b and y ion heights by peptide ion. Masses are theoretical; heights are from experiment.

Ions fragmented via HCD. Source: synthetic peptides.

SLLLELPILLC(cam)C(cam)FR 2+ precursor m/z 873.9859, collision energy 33
175.119   0.10 [y1]
201.123   0.26 [b2]
314.207   0.27 [b3]
427.292   0.09 [b4]
482.218   0.02 [y3]
556.334   0.11 [b5]
642.249   0.06 [y4]
755.333   0.08 [y5]
868.417   0.07 [y6]
981.501   0.04 [y7]
1078.554   1.00 [y8]
1191.638   0.21 [y9]
1320.680   0.18 [y10]
1433.764   0.05 [y11]
1546.848   0.02 [y12]

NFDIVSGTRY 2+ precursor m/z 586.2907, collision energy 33
182.081   0.11 [y1]
262.119   0.58 [b2]
338.182   0.02 [y2]
377.146   0.52 [b3]
439.230   0.04 [y3]
490.230   0.08 [b4]
496.251   0.19 [y4]
583.283   0.79 [y5]
682.352   1.00 [y6]
795.436   0.46 [y7]
910.463   0.94 [y8]
990.500   0.02 [b9]
1057.531   0.02 [y9]

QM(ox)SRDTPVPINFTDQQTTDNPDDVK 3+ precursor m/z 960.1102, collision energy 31
147.113   0.13 [y1]
246.181   0.20 [y2]
361.208   0.10 [y3]
368.158   0.05 [b6^2]
416.685   0.07 [b7^2]
466.219   0.15 [b8^2]
476.235   0.05 [y4]
514.745   0.11 [b9^2]
573.288   0.56 [y5]
628.309   0.07 [b11^2]
634.261   0.04 [b5]
687.331   0.27 [y6]
735.309   0.14 [b6]
802.358   0.15 [y7]
832.362   0.04 [b7]
931.430   1.00 [b8]
1004.453   0.31 [y9]
1132.512   0.11 [y10]
1141.567   0.12 [b10]
1255.610   0.08 [b11]
1260.570   0.10 [y11]
1375.597   0.17 [y12]
1476.645   0.14 [y13]
1737.756   0.04 [y15]

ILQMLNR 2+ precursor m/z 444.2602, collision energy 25
175.119   0.03 [y1]
227.175   0.25 [b2]
289.162   0.06 [y2]
331.176   0.09 [y5^2]
355.234   0.09 [b3]
387.718   0.09 [y6^2]
402.246   0.12 [y3]
486.274   0.01 [b4]
533.286   0.38 [y4]
599.359   0.01 [b5]
661.345   1.00 [y5]
774.429   0.24 [y6]